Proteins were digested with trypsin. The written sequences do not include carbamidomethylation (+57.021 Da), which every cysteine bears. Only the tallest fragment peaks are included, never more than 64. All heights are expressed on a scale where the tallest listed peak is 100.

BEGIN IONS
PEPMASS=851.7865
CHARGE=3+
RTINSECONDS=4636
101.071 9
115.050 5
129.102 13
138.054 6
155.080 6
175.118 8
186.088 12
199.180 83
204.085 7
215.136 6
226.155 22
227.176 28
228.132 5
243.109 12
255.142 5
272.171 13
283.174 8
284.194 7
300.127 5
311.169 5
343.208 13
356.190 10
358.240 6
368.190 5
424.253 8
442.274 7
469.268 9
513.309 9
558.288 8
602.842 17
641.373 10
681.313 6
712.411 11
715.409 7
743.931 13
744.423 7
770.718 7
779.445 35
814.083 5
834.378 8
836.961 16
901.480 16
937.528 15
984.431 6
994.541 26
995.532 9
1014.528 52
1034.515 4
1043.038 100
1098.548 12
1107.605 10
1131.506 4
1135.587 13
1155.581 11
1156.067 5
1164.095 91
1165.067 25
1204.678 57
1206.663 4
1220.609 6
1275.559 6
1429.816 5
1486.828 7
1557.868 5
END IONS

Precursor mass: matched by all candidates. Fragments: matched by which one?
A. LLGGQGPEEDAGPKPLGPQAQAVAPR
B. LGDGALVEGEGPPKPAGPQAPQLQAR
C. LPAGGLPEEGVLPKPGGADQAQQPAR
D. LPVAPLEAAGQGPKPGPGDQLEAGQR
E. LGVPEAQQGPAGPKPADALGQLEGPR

Choice A (LLGGQGPEEDAGPKPLGPQAQAVAPR). Series b and y, matched ions: 28 for A, 3 for B, 4 for C, 2 for D and 3 for E.

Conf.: 99%
Marked peaks: 175.118 y1 +R; 272.171 y2 +P; 343.208 y3 +A; 442.274 y4 +V; 513.309 y5 +A; 641.373 y6 +Q; 712.411 y7 +A; 937.528 y9 +PQ; 994.541 y10 +G; 1107.605 y11 +L; 1204.678 y12 +P; 602.842 y12 2+; 1429.816 y14 +PK; 715.409 y14 2+; 1486.828 y15 +G; 743.931 y15 2+; 1557.868 y16 +A; 779.445 y16 2+; 836.961 y17 2+ +D; 901.480 y18 2+ +E; 1014.528 y20 2+ +PE; 1043.038 y21 2+ +G; 1135.587 y23 2+ +GQ; 1164.095 y24 2+ +G; 1220.609 y25 2+ +L; 227.176 b2 +LL; 284.194 b3 +G; 469.268 b5 +GQ; 255.142 y2-NH3; 1034.515 y21-NH3 2+; 1098.548 y22-NH3 2+; 1155.581 y24-NH3 2+; 199.180 a2; 115.050 int(GG); 155.080 int(GP); 186.088 int(GQ); 226.155 int(PK); 228.132 int(LGG); 243.109 int(GGQ); 283.174 int(GPK); 356.190 int(LGGQ); 101.071 imm Q